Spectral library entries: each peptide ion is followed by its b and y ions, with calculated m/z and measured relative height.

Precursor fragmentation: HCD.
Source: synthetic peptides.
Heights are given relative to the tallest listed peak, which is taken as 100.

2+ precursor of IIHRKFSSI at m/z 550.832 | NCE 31
110.07 9 imm. H
132.10 6 y1
219.13 14 y2
227.18 12 b2
306.17 6 y3
364.23 8 b3
398.25 14 b6^2+
437.75 99 y7^2+
441.77 15 b7^2+
485.29 19 b8^2+
494.29 95 y8^2+
520.34 5 b4
581.33 5 y5
648.43 12 b5
737.43 22 y6
795.50 11 b6
874.49 100 y7
882.53 3 b7
969.56 3 b8
987.57 21 y8

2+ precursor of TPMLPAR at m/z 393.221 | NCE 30
175.12 16 y1
199.11 12 b2
246.16 1 y2
330.15 7 b3
342.70 64 y6^2+
343.21 78 y3
443.23 2 b4
456.29 72 y4
587.33 100 y5
684.39 20 y6

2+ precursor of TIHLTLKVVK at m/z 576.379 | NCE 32
147.11 69 y1
215.14 14 b2
246.18 14 y2
345.25 6 y3
352.20 30 b3
453.79 5 b8^2+
465.28 8 b4
469.31 100 y8^2+
525.86 5 y9^2+
566.33 5 b5
687.48 23 y6
800.56 21 y7
906.58 5 b8
937.62 19 y8

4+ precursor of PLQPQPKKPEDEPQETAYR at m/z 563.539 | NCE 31
175.12 8 y1
211.14 10 b2
255.64 3 y4^2+
338.18 6 y2
339.20 25 b3
409.22 9 y3
420.23 4 b11^3+
432.71 32 y7^2+
463.25 5 b12^3+
495.60 11 b13^3+
510.27 27 y4
538.28 14 b14^3+
563.28 100 y14^3+
581.30 4 b15^3+
629.84 6 b11^2+
638.32 4 y16^3+
638.66 3 b17^3+
639.31 36 y5
694.36 9 b12^2+
767.37 12 y6
806.92 4 b14^2+
864.42 10 y7
957.48 3 b17^2+

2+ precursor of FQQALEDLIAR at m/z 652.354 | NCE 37
175.12 30 y1
246.16 20 y2
276.13 73 b2
359.24 13 y3
404.19 19 b3
472.32 72 y4
475.23 6 b4
587.35 43 y5
716.39 56 y6
829.48 69 y7
900.51 100 y8
1028.57 100 y9
1156.63 2 y10

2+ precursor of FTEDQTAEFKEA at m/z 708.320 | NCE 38
219.10 7 y2
249.12 83 b2
347.19 100 y3
378.17 8 b3
493.19 16 b4
494.26 51 y4
621.25 5 b5
623.30 16 y5
694.34 19 y6
722.30 3 b6
793.34 2 b7
795.39 14 y7
922.38 3 b8
923.45 5 y8
1038.47 10 y9
1167.52 10 y10
1268.56 4 y11

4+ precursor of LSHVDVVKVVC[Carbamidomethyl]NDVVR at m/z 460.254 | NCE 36
175.12 93 y1
201.12 41 b2
274.19 100 y2
338.18 25 b3
373.26 60 y3
437.25 5 b4
488.28 27 y4
489.29 22 b9^2+
552.28 28 b5
602.33 7 y5
651.35 40 b6
750.41 30 b7
762.36 5 y6
861.42 6 y7

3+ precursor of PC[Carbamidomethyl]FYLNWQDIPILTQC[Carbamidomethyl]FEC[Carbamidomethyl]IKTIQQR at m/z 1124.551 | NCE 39
175.12 17 y1
258.09 100 b2
303.18 10 y2
405.16 70 b3
431.24 21 y3
544.32 16 y4
568.22 33 b4
645.37 34 y5
681.31 19 b5
741.86 2 y11^2+
773.46 35 y6
795.35 11 b6
856.42 5 y13^2+
886.55 12 y7
912.96 3 y14^2+
981.43 6 b7
1018.03 3 y16^2+
1046.58 22 y8
1175.62 17 y9
1224.51 8 b9
1322.69 16 y10
1482.72 14 y11
1610.78 7 y12
1711.83 10 y13
1824.91 7 y14

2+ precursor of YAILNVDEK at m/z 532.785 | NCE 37
147.11 100 y1
235.11 92 b2
276.16 26 y2
348.19 23 b3
391.18 36 y3
490.25 17 y4
604.29 50 y5
717.38 74 y6
830.46 51 y7
901.50 26 y8

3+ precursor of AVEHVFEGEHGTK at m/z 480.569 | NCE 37
147.11 35 y1
171.11 55 b2
219.11 1 b4^2+
221.62 27 y4^2+
248.16 19 y2
300.16 2 b3
305.18 70 y3
314.66 14 y6^2+
379.18 3 y7^2+
437.21 54 b4
442.24 86 y4
452.71 14 y8^2+
502.25 5 y9^2+
536.28 35 b5
568.26 4 b10^2+
570.78 35 y10^2+
571.28 30 y5
628.30 83 y6
635.30 5 y11^2+
683.35 11 b6
684.83 3 y12^2+
757.35 48 y7
812.39 4 b7
869.42 8 b8
904.42 100 y8
998.46 6 b9
1003.48 52 y9
1140.54 3 y10

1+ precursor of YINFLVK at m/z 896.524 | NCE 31
147.11 4 y1
246.18 11 y2
277.15 12 b2
359.27 24 y3
391.20 56 b3
506.33 22 y4
538.27 100 b4
620.38 29 y5
651.35 50 b5
750.42 21 b6